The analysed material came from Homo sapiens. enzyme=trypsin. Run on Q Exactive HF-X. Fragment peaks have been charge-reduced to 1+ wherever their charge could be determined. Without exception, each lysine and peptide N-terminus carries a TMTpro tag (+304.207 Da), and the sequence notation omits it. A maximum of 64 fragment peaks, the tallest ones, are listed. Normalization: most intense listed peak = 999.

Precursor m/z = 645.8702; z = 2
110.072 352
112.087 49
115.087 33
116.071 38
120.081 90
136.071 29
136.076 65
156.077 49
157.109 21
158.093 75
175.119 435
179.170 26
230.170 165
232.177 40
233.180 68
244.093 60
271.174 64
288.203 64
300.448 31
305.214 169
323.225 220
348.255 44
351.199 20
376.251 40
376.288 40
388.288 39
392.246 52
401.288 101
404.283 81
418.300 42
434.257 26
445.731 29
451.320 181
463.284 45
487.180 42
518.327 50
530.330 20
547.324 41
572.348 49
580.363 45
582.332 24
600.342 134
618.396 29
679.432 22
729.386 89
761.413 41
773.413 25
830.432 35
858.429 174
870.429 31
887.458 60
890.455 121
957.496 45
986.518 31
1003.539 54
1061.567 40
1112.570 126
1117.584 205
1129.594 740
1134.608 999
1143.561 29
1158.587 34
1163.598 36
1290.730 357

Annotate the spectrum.
- 175.119: y1
- 288.203: y2
- 401.288: y3
- 530.330: y4
- 773.413: y6
- 887.458: y7
- 404.283: b1
- 518.327: b2
- 761.413: b4
- 890.455: b5
- 1003.539: b6
- 157.109: y1-18
- 158.093: y1-17
- 271.174: y2-17
- 870.429: y7-17
- 986.518: b6-17
- 376.288: a1
- 1290.730: precursor
- 112.087: immonium R-17
- 305.214: whole tag

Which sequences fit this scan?
1. VNENELLR, probability 99%

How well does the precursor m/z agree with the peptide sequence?
The theoretical m/z is 645.8705, which gives an error of -0.4 ppm.

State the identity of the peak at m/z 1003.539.
The signal at m/z 1003.539 is annotated b6: the first 6 residues (VNENEL), charge 1+.